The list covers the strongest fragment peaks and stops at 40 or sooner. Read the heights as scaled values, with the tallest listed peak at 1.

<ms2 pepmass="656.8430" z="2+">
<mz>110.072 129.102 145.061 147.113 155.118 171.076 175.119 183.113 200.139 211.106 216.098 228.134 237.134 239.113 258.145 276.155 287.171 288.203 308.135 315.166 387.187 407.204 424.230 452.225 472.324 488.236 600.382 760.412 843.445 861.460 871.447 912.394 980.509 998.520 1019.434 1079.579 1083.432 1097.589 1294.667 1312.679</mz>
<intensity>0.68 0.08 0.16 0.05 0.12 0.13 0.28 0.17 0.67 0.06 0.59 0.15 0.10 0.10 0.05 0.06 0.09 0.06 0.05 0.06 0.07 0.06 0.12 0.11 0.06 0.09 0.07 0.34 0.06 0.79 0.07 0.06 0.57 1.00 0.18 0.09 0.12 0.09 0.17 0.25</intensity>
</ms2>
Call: SGAVHTC[Carbamidomethyl]QAIIR (prob. 99%)
Modified residues: carbamidomethylation on C7; Calculated monoisotopic mass: 1311.6718 Da; Precursor error: -0.2 ppm; Explained intensity: 73%; Residues whose order the peaks leave open: S1-G2
Matched peaks: 998.520 y8, 861.460 y7, 110.072 immonium H, 216.098 b3, 980.509 y8-H2O, 760.412 y6, 175.119 y1, 1312.679 precursor, 145.061 b2, 228.134 int GAV, 424.230 a5, 452.225 b5, 239.113 int HT, 237.134 int VH, 287.171 a4, 1079.579 y9-H2O, 1097.589 y9, 600.382 y5, 288.203 y2, 843.445 y7-H2O, 912.394 b9, 472.324 y4, 315.166 b4

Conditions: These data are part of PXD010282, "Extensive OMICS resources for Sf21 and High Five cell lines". Organisms in this study: Spodoptera frugiperda and Trichoplusia ni. Digestion enzyme: trypsin. These are deconvoluted peaks, so an ion of higher charge, the precursor included, can appear at its 1+ m/z.